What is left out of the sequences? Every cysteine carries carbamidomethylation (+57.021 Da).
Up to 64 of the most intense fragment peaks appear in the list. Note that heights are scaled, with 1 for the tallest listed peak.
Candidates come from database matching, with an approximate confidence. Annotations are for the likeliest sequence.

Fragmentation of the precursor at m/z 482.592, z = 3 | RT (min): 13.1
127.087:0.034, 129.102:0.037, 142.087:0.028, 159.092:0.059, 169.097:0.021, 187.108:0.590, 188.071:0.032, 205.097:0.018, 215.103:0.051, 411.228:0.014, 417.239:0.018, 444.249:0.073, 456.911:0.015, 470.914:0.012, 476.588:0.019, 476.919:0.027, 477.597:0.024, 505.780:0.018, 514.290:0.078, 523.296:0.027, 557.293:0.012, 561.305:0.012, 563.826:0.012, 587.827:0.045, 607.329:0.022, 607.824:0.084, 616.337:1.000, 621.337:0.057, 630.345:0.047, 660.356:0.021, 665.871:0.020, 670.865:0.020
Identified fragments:
205.097,y1
417.239,y6^2
587.827,y9^2
616.337,y10^2
411.228,y10^3
665.871,y11^2
444.249,y11^3
215.103,b2
557.293,b10^2
621.337,b11^2
607.329,y10-H2O^2
607.824,y10-NH3^2
187.108,a2
476.588,p-H2O^3
476.919,p-NH3^3
159.092,imm. W
Hits:
1. DVGGQRSERKKW (almost certain)
Modifications: none
Theoretical neutral mass: 1444.7535 Da
Share of listed intensity explained: 83%
Bond coverage: 6 of 11
Stretches of unproven order: G4-R6, S7-K10

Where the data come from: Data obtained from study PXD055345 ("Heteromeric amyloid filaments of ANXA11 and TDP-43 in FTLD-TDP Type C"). Organism of origin: Homo sapiens. Sample details: material: prefrontal cortex, sarkosyl-insoluble filament extract; clinical group: FTLD-TDP type C; extract: sarkosyl-insoluble, chymotrypsin digest; fraction: 5. Digest: chymotrypsin. Fragmentation by HCD; spectra measured on Q Exactive Plus.